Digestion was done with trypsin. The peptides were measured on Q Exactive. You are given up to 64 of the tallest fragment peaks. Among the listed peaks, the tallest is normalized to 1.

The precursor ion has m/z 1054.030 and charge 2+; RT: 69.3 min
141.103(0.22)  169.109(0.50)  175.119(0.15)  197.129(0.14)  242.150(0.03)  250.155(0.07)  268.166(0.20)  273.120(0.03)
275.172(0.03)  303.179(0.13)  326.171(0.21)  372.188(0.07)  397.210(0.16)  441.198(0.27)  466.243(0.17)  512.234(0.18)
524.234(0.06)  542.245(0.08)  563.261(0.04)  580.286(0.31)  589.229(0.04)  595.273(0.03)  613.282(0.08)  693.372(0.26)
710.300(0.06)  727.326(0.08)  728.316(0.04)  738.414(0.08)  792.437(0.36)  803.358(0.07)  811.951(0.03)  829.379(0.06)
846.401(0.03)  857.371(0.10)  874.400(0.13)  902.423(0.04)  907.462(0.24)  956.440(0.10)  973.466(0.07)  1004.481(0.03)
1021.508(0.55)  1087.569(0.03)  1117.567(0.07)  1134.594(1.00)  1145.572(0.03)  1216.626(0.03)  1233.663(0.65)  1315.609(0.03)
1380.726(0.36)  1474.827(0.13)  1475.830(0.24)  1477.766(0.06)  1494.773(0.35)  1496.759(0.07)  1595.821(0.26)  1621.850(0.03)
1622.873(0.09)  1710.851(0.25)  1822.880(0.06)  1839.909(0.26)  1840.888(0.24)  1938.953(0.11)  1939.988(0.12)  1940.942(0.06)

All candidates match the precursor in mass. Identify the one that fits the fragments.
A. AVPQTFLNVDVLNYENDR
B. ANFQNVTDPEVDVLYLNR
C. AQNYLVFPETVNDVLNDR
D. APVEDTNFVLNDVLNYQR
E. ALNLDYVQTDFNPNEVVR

Candidate D, APVEDTNFVLNDVLNYQR. Ion types: b and y; matched: 3 for A, 1 for B, 1 for C, 24 for D and 1 for E.

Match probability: 99%
Peak assignments: 175.12 [y1], 303.18 [y2], 466.24 [y3], 580.29 [y4], 693.37 [y5], 792.44 [y6], 907.46 [y7], 1021.51 [y8], 1134.59 [y9], 1233.66 [y10], 1380.73 [y11], 1494.77 [y12], 1595.82 [y13], 1710.85 [y14], 1839.91 [y15], 1938.95 [y16], 268.17 [b3], 397.21 [b4], 512.23 [b5], 613.28 [b6], 727.33 [b7], 874.40 [b8], 973.47 [b9], 1315.61 [b12], 563.26 [y4-17], 1004.48 [y8-17], 1117.57 [y9-17], 1216.63 [y10-17], 1822.88 [y15-17], 250.16 [b3-18], 595.27 [b6-18], 710.30 [b7-17], 857.37 [b8-17], 956.44 [b9-17], 141.10 [a2], 846.40 [a8], 197.13 [internal-PV], 326.17 [internal-PVE], 441.20 [internal-PVED], 542.25 [internal-PVEDT]